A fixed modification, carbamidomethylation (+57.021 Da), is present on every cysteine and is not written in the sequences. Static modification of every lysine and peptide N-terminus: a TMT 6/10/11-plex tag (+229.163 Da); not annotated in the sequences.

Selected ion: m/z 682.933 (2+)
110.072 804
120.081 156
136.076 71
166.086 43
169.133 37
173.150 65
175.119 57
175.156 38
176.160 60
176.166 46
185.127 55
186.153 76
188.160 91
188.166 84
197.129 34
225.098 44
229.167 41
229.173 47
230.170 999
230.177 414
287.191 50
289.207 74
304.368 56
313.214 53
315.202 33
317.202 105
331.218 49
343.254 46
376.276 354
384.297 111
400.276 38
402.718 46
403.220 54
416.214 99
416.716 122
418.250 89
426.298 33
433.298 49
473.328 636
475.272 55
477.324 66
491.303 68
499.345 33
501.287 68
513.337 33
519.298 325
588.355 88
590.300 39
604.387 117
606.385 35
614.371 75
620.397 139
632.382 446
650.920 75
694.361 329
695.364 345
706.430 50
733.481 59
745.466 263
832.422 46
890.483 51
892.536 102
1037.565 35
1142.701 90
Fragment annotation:
immonium F: 120.081
tag ion: 230.170
a1+: 289.207
b1+: 317.202
y1+: 376.276
b2+: 418.250
y2+: 473.328
a3+: 491.303
b3-H2O+: 501.287
b3+: 519.298
a4+: 604.387
b4-H2O+: 614.371
y3+: 620.397
b4+: 632.382
y4+: 733.481
b5+: 745.466
b6+: 892.536
Ranked matches:
1. STTIIFPK 0.99
Theoretical neutral mass: 1363.8481 Da
Share of listed intensity explained: 49%
Backbone bonds with an ion: 7 of 7
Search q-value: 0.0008
Order not shown by the fragments: none

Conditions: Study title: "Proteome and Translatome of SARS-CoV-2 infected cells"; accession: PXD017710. The analysed material came from Homo sapiens. Conditions of this sample: run type: fraction series; material: cells; fraction: 7. Enzyme used for proteolysis: trypsin. Setup: Q Exactive HF, HCD.